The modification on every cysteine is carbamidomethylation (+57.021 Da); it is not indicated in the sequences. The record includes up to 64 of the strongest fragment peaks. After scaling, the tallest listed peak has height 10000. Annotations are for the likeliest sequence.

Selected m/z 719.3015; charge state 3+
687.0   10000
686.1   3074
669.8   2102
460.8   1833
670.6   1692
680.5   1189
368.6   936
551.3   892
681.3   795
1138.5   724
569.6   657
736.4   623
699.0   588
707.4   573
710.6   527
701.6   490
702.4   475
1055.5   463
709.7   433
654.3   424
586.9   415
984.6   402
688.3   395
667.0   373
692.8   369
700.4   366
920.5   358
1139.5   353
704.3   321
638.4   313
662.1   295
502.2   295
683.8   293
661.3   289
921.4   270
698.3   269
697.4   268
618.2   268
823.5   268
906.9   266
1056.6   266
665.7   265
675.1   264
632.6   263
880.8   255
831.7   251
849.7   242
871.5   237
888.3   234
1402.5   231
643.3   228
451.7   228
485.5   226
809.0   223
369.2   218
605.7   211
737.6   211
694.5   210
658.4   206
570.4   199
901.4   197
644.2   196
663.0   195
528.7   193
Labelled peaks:
mz,ion
368.6,y(6)^2
460.8,y(8)^2
551.3,y(9)^2
586.9,y(10)^2
638.4,y(6)-H3PO4
643.3,y(11)^2
662.1,b(14)-H3PO4^2
736.4,y(6)
871.5,b(9)
906.9,b(18)-H3PO4^2
920.5,y(8)
921.4,y(8) isotope
984.6,b(10)
1055.5,b(11)
1056.6,b(11) isotope
1138.5,b(12)-H3PO4
1139.5,b(12)-H3PO4 isotope
Best match: DPALDTNGSLAT(ph)PSPS(ph)PEAR - high
Monoisotopic mass: 2154.8872 Da; Mass error: -2.1 ppm; Matched intensity: 22%; Cleavages seen: 5 of 19; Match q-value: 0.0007; Observed mass: 2154.883 Da; Stretches of unproven order: D1-S9, P13-S14, P15-R20

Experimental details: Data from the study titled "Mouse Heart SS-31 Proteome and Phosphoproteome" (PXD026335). Origin (species): Mus musculus. Recorded for this sample: material: heart; extract: phosphopeptide enrichment (Fe-IMAC); method: LTQ Orbitrap Velos, CID ion trap MS/MS. Proteins were proteolysed with trypsin. Note that fragmentation was by CID. Fragments were measured at unit resolution, so match them within 0.5 m/z.